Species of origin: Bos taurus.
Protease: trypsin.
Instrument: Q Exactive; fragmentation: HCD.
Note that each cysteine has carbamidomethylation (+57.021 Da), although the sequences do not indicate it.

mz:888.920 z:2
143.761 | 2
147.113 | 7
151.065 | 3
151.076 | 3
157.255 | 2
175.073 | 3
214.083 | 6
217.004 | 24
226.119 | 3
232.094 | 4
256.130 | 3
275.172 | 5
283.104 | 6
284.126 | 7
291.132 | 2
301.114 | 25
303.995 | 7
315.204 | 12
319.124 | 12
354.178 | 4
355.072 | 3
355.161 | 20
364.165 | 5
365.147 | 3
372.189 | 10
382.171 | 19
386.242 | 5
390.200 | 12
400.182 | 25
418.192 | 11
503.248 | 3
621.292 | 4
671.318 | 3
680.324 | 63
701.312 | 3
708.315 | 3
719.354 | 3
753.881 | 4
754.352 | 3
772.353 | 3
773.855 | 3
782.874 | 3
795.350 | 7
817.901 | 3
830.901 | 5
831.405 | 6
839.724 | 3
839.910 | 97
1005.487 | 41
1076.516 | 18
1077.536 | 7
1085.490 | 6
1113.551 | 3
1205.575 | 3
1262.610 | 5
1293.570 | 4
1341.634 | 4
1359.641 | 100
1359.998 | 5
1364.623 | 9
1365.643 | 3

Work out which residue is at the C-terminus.
Lysine, i.e. K.

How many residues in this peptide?
The peptide has 20 residues.

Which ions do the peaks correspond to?
y1 at 147.113 | y3 at 275.172 | y4 at 390.200 | y7 at 621.292 | y8 at 708.315 | y9 at 795.350 | y11 at 1005.487 | y11(2+) at 503.248 | y12 at 1076.516 | y13 at 1205.575 | y15 at 1359.641 | y15(2+) at 680.324 | b2 at 175.073 | b3 at 232.094 | b4 at 319.124 | b5 at 418.192 | b8 at 701.312 | b9 at 772.353 | y4-18 at 372.189 | y15-18 at 1341.634 | y15-18(2+) at 671.318 | b3-18 at 214.083 | b4-18 at 301.114 | b5-18 at 400.182 | b9-18 at 754.352 | a4 at 291.132 | int PGE at 284.126 | int PGEA at 355.161

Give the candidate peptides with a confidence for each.
SSGSVPGEAPLSSSGSDGAK
Chance of being right: 99%

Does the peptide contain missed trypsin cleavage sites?
No.